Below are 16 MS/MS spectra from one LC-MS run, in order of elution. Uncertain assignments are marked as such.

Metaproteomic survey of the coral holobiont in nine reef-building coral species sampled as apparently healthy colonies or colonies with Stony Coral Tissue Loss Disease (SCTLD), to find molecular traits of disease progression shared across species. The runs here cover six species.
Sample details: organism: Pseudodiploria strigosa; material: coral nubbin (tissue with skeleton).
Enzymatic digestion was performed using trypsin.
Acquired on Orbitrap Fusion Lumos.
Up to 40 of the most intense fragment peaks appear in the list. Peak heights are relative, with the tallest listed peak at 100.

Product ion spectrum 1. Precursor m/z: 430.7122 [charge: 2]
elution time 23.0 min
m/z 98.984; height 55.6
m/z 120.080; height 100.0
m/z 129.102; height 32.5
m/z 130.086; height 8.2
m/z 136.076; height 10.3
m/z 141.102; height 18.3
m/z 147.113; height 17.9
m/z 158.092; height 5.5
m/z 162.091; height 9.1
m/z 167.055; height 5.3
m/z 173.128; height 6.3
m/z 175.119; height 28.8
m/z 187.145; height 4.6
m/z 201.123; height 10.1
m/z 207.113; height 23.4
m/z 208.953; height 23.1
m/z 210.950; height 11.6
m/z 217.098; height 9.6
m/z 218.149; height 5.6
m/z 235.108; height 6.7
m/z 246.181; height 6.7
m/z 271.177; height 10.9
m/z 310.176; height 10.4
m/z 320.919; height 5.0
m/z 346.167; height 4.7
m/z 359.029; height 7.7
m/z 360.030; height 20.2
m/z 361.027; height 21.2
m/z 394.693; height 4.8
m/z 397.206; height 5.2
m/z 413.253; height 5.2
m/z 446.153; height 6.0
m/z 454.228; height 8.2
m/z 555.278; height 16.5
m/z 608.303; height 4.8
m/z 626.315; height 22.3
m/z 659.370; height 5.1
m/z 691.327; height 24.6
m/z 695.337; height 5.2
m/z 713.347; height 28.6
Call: FSASASYK
Confidence: 0.90
Marked peaks: 147.113 -> y1, 310.176 -> y2, 397.206 -> y3, 555.278 -> y5, 626.315 -> y6, 713.347 -> y7, 235.108 -> b2, 129.102 -> y1-H2O, 130.086 -> y1-NH3, 608.303 -> y6-H2O, 695.337 -> y7-H2O, 217.098 -> b2-H2O, 207.113 -> a2, 120.080 -> imm F, 136.076 -> imm Y

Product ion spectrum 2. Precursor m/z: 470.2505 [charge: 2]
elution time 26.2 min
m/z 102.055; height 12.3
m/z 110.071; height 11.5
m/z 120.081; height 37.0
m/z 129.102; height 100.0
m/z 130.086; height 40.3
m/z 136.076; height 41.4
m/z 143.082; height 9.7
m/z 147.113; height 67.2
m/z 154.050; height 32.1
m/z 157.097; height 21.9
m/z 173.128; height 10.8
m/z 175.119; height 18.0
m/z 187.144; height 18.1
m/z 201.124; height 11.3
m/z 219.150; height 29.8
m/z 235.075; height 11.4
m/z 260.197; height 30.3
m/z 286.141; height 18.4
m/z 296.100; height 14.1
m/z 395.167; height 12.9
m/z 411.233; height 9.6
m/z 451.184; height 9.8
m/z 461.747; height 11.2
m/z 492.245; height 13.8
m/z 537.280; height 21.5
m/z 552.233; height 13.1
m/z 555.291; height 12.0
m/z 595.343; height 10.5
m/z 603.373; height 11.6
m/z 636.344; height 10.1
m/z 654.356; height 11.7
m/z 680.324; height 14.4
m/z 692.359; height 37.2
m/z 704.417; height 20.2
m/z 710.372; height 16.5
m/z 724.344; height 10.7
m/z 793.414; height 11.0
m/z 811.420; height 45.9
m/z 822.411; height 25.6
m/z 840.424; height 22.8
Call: no reliable match

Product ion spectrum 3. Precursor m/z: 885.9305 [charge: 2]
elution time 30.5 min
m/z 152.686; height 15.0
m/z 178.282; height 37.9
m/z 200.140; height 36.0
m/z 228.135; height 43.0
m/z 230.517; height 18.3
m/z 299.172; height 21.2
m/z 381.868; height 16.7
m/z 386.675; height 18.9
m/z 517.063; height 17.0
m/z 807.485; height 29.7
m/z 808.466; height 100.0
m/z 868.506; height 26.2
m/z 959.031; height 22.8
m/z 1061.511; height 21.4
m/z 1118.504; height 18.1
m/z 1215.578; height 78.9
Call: NLAEQPGPGSSEQELSK
Confidence: 0.90
Marked peaks: 1061.511 -> y10, 1215.578 -> y12, 228.135 -> b2, 299.172 -> b3, 200.140 -> a2

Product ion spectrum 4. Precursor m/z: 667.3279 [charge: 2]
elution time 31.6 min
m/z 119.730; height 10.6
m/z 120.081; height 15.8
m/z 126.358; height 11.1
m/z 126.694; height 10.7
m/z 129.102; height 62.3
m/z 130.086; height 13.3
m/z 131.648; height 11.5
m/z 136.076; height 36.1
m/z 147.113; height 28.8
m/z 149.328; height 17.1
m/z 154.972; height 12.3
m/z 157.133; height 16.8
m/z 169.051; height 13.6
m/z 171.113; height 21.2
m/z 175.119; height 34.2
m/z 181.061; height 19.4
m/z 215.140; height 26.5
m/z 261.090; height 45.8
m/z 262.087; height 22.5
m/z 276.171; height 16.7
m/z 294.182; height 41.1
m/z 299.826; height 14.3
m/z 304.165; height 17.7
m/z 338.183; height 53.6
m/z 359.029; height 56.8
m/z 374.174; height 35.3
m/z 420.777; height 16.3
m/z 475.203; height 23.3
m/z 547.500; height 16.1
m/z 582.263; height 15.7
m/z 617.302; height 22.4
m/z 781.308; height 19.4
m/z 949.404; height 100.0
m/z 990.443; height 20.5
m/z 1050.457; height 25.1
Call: no confident match

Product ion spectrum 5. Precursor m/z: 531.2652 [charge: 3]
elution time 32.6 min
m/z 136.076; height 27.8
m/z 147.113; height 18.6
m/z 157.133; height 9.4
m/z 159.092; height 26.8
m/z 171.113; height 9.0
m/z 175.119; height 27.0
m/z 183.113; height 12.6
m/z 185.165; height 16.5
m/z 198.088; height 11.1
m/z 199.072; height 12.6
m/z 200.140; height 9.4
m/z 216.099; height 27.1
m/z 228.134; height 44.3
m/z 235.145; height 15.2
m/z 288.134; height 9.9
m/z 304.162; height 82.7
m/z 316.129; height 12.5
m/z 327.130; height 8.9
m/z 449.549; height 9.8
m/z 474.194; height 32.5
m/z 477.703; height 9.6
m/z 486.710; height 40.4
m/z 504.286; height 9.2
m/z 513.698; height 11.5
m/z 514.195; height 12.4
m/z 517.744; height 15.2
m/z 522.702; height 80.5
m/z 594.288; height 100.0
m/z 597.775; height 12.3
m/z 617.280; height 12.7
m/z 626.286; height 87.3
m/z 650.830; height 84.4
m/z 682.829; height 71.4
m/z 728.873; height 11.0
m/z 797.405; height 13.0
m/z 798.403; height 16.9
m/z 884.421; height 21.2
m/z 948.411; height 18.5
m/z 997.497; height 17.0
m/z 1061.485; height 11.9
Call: AGVLGTM(ox)EELRDER
Confidence: 0.90
Marked peaks: 175.119 -> y1, 304.162 -> y2, 597.775 -> y9^2, 626.286 -> y10^2, 682.829 -> y11^2, 228.134 -> b3, 594.288 -> y10-CH4SO^2, 617.280 -> y10-H2O^2, 650.830 -> y11-CH4SO^2, 200.140 -> a3

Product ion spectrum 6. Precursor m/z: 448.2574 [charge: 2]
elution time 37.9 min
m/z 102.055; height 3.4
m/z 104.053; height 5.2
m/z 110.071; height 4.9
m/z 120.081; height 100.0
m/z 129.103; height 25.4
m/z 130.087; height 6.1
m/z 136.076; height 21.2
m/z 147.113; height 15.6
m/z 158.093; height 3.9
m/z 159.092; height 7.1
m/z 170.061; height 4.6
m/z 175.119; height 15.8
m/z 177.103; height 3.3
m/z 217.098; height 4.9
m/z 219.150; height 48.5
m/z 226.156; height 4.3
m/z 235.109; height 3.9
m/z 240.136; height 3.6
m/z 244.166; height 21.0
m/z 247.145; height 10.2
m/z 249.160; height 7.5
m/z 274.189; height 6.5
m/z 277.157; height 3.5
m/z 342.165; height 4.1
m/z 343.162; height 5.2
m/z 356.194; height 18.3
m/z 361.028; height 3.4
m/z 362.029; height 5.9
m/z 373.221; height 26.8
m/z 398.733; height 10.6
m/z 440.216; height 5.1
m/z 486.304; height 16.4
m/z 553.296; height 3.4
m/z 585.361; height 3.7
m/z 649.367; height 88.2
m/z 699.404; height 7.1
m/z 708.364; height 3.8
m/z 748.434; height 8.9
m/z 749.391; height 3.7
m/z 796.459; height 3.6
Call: FVYKNPK
Confidence: 0.85
Lower-ranked matches: something else 0.15
Marked peaks: 147.113 -> y1, 244.166 -> y2, 486.304 -> y4, 649.367 -> y5, 748.434 -> y6, 247.145 -> b2, 749.391 -> b6, 129.103 -> y1-H2O, 130.087 -> y1-NH3, 226.156 -> y2-H2O, 219.150 -> a2, 120.081 -> imm F, 136.076 -> imm Y

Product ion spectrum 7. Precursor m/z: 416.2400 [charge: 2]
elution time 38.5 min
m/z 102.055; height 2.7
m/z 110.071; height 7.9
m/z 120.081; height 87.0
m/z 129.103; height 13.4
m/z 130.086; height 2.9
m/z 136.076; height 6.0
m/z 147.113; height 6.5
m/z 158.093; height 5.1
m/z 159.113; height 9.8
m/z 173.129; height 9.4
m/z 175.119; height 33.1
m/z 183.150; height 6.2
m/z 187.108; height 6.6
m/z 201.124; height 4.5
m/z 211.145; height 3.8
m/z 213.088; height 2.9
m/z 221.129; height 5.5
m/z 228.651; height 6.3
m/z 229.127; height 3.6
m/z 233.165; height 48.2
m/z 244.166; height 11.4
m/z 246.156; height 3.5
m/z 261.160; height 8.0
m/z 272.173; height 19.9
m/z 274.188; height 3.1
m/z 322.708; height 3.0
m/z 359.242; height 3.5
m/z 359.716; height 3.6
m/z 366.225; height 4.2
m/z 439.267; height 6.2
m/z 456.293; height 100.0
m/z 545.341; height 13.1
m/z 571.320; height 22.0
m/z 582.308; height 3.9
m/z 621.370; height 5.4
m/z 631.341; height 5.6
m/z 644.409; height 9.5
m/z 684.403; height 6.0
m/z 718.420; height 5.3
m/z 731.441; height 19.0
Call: FLDPIAR
Confidence: 0.98
Marked peaks: 175.119 -> y1, 246.156 -> y2, 359.242 -> y3, 456.293 -> y4, 228.651 -> y4^2, 571.320 -> y5, 684.403 -> y6, 261.160 -> b2, 158.093 -> y1-NH3, 229.127 -> y2-NH3, 439.267 -> y4-NH3, 233.165 -> a2, 183.150 -> int PI-CO, 211.145 -> int PI, 213.088 -> int DP, 120.081 -> imm F

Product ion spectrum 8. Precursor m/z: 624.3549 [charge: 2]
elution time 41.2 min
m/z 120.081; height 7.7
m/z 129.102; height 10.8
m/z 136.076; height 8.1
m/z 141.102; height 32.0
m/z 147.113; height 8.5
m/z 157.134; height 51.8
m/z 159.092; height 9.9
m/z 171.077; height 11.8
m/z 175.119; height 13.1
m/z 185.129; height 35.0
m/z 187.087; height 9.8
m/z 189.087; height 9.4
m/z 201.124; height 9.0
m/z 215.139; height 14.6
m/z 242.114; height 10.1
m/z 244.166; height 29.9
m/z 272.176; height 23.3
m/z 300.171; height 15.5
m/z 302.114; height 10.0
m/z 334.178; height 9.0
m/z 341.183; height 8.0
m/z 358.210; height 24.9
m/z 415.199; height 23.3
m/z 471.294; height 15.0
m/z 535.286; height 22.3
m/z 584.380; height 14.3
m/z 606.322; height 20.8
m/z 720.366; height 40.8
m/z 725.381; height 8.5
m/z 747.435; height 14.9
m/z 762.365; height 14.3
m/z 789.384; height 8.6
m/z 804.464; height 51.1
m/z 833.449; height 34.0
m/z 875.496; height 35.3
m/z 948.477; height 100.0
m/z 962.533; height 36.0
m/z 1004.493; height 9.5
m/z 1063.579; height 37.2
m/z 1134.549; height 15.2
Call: none found
Several fragments fit a peptide of similar m/z: LWDLNAGTTTR (2+, m/z 624.32): 175.119 -> y1, 300.171 -> b2, 415.199 -> b3, 535.286 -> y5, 606.322 -> y6, 720.366 -> y7, 833.449 -> y8, 948.477 -> y9, 1134.549 -> y10

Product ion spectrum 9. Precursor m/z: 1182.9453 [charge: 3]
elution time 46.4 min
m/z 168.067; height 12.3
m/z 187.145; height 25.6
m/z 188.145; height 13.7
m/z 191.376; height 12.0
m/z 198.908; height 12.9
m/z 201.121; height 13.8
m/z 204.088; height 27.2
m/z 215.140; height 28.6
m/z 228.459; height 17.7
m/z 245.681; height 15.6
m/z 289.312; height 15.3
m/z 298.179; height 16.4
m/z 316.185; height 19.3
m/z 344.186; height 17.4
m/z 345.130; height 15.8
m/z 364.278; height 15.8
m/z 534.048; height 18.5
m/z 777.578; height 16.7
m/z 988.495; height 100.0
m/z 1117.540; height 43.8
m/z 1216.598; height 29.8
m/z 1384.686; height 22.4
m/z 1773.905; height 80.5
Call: no confident match

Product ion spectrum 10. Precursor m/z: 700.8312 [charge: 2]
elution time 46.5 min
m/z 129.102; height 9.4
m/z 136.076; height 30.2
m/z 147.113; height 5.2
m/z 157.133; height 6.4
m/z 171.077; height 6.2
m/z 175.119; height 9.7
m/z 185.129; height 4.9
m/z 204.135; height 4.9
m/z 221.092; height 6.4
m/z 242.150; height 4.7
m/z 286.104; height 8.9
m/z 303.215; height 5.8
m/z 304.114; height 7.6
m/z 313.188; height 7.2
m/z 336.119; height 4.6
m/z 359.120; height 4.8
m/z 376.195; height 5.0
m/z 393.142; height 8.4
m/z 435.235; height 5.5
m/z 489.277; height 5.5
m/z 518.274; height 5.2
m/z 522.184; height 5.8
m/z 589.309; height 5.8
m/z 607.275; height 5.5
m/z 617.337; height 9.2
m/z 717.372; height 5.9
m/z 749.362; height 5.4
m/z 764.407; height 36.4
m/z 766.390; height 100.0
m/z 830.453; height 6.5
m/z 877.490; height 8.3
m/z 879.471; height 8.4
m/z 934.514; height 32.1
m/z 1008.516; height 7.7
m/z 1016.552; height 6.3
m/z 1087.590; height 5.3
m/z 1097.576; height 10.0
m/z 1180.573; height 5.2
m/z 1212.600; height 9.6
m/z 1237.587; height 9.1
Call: YGGDEIPFSPYR
Confidence: 0.95
Marked peaks: 175.119 -> y1, 435.235 -> y3, 766.390 -> y6, 879.471 -> y7, 1008.516 -> y8, 1180.573 -> y10, 1237.587 -> y11, 221.092 -> b2, 393.142 -> b4, 522.184 -> b5, 749.362 -> y6-NH3, 359.120 -> int GGDE, 136.076 -> imm Y
Probable co-eluting peptide: STDYGIFQINSR (2+, m/z 700.85): 304.114 -> b3, 376.195 -> y3, 489.277 -> y4, 617.337 -> y5, 764.407 -> y6, 877.490 -> y7, 934.514 -> y8, 1097.576 -> y9, 1212.600 -> y10

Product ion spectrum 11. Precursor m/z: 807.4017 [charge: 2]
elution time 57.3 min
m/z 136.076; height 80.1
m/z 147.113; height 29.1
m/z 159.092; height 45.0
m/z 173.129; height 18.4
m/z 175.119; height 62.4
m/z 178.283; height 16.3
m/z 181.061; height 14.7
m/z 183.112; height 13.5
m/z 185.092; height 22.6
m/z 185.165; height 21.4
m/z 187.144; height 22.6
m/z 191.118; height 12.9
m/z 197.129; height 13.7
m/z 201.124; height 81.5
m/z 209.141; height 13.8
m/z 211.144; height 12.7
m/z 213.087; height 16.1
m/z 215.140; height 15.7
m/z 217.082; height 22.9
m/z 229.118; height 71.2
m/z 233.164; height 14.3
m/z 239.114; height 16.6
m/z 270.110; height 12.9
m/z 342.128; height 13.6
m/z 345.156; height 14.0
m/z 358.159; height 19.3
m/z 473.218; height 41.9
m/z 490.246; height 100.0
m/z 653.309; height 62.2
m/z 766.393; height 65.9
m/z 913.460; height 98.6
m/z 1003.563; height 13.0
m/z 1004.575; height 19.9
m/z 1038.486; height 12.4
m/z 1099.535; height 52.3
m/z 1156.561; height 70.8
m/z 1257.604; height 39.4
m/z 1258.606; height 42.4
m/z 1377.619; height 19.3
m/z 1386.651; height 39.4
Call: VQETGWFLYPSMR
Confidence: 0.90
Marked peaks: 175.119 -> y1, 490.246 -> y4, 653.309 -> y5, 766.393 -> y6, 913.460 -> y7, 1099.535 -> y8, 1156.561 -> y9, 1257.604 -> y10, 1386.651 -> y11, 473.218 -> y4-NH3, 185.092 -> int PS, 345.156 -> int TGW, 136.076 -> imm Y, 159.092 -> imm W, 1258.606 -> y10 M+1

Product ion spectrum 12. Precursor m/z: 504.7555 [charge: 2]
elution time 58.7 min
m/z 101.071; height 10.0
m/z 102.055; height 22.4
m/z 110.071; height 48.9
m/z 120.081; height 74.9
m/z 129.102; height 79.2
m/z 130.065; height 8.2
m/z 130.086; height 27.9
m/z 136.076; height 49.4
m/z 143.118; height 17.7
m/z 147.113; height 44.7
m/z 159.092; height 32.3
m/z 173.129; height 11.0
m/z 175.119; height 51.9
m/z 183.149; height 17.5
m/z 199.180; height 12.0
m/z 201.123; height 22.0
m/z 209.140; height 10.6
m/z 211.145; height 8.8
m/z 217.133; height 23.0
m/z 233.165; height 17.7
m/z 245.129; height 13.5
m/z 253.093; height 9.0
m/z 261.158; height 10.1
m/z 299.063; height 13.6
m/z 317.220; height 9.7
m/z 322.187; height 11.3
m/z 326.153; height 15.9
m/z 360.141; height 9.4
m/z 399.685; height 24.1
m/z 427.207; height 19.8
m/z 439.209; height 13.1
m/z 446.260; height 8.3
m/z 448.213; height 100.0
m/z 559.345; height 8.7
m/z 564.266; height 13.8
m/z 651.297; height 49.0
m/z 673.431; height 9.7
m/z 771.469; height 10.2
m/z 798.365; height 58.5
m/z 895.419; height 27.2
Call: IPFSHHDR
Confidence: 0.95
Marked peaks: 175.119 -> y1, 427.207 -> y3, 564.266 -> y4, 651.297 -> y5, 326.153 -> y5^2, 798.365 -> y6, 399.685 -> y6^2, 895.419 -> y7, 448.213 -> y7^2, 211.145 -> b2, 439.209 -> y7-H2O^2, 183.149 -> a2, 217.133 -> int PF-CO, 245.129 -> int PF, 253.093 -> int HD, 110.071 -> imm H, 120.081 -> imm F

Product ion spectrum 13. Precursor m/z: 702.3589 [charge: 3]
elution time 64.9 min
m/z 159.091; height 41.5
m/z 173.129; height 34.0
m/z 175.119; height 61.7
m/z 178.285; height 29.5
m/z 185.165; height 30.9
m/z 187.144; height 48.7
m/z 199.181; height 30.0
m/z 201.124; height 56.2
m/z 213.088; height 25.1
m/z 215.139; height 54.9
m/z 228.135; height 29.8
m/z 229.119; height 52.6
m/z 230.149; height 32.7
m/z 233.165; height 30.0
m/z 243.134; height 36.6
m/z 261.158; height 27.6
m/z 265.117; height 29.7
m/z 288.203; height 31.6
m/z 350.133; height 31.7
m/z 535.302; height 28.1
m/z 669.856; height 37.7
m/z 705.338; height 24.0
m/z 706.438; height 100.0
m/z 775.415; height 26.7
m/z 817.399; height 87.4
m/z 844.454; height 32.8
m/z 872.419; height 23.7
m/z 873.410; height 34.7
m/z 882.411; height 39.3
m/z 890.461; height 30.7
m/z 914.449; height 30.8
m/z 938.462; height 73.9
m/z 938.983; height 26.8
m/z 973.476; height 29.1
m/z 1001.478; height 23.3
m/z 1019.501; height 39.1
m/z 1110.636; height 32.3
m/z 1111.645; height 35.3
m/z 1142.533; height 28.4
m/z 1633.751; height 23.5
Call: TKLESGLDELEDTLEREK
Confidence: 0.90
Marked peaks: 890.461 -> y7, 1019.501 -> y8, 817.399 -> y14^2, 938.462 -> y16^2, 230.149 -> b2, 973.476 -> b9, 873.410 -> y15-NH3^2

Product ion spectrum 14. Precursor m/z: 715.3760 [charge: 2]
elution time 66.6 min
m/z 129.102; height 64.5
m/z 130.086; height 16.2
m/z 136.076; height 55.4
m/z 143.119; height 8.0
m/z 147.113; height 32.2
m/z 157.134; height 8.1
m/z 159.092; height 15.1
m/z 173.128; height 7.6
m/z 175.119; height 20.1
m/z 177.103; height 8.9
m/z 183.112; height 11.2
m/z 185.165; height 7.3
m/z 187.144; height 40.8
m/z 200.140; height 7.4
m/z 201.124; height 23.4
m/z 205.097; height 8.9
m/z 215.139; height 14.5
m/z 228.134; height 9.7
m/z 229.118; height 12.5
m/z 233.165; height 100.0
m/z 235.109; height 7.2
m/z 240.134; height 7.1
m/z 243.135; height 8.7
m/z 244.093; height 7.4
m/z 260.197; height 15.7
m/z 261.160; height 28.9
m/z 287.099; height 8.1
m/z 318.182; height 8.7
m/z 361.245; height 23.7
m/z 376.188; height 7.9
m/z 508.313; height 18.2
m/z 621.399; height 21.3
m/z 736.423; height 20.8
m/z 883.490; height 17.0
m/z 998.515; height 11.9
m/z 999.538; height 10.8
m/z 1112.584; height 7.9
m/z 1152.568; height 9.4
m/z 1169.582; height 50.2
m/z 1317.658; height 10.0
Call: unidentified

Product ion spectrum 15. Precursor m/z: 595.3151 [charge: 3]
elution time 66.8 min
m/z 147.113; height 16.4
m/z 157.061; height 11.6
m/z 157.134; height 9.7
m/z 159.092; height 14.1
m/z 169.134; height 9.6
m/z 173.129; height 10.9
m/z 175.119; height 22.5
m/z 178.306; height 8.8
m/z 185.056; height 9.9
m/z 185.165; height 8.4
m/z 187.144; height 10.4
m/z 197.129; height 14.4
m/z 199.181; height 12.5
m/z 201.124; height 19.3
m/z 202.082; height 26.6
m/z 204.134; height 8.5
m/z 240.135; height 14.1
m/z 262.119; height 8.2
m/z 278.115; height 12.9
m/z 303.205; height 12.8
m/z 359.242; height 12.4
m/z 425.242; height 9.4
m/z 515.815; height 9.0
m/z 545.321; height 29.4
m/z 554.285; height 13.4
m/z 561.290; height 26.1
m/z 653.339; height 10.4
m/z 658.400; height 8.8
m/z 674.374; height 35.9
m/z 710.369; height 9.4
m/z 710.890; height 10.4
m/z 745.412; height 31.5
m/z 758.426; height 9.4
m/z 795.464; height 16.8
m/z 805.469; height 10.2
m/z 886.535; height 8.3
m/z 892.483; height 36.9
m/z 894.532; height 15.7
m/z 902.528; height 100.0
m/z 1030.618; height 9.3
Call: unassigned

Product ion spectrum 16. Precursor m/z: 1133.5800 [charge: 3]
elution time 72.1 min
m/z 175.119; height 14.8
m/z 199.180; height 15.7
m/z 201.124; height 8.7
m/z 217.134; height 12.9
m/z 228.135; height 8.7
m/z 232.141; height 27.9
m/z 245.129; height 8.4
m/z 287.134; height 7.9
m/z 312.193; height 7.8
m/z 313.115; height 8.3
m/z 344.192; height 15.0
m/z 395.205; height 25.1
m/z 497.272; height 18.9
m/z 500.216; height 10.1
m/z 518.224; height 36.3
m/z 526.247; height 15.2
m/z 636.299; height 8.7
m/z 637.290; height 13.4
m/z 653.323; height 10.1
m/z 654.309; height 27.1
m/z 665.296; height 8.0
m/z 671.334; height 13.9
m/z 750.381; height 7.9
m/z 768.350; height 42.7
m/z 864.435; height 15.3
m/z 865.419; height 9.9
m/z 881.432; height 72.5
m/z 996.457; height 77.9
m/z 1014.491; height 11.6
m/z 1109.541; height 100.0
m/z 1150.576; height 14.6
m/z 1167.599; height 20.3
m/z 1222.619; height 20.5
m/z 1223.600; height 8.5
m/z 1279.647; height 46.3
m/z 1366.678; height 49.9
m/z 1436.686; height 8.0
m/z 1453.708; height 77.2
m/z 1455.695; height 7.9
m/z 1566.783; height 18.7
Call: no reliable match